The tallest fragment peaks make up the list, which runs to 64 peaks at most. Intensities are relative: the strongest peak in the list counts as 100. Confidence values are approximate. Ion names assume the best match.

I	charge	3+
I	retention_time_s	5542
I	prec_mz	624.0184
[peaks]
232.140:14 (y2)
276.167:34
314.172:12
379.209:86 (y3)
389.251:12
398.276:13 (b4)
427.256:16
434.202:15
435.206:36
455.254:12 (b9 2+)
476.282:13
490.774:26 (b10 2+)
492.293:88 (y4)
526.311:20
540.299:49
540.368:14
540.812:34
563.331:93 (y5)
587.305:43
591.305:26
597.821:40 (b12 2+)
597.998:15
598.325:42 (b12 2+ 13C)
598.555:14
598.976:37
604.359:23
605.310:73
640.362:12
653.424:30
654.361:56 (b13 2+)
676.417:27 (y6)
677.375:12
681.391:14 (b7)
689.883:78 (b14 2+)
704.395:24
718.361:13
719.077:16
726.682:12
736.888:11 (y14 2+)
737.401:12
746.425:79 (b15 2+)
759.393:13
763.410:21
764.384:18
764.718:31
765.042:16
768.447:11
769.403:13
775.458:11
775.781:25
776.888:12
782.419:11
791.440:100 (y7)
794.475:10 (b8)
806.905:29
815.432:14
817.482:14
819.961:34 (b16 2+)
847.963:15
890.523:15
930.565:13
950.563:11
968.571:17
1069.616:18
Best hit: IGKVPEGIDAVDIALFGR
Estimated confidence: secure
Other possibilities: none
Mods: none
Monoisotopic mass: 1869.0360 Da
Precursor mass error: -1.4 ppm
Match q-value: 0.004
Order taken from the database: I1-V4, P5-G7, G17-R18

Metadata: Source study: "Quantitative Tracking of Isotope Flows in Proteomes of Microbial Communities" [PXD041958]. The study develops a proteomic stable isotope probing method that identifies and quantifies 15N incorporation into thousands of proteins from microbial community samples. It was validated with acid mine drainage biofilm standards of known 15N enrichment and then used to follow 15N flow from established into regrowing biofilms over time. These runs are repeat injections of one dynamic SIP sample at the first time point. The sample: organism: acid mine drainage microbial community; material: biofilm; time: time point 0; setting: laboratory bioreactor, 40 °C, aerobic. The enzyme used for digestion was trypsin. Note that the data were acquired on LTQ Orbitrap Velos with CID fragmentation.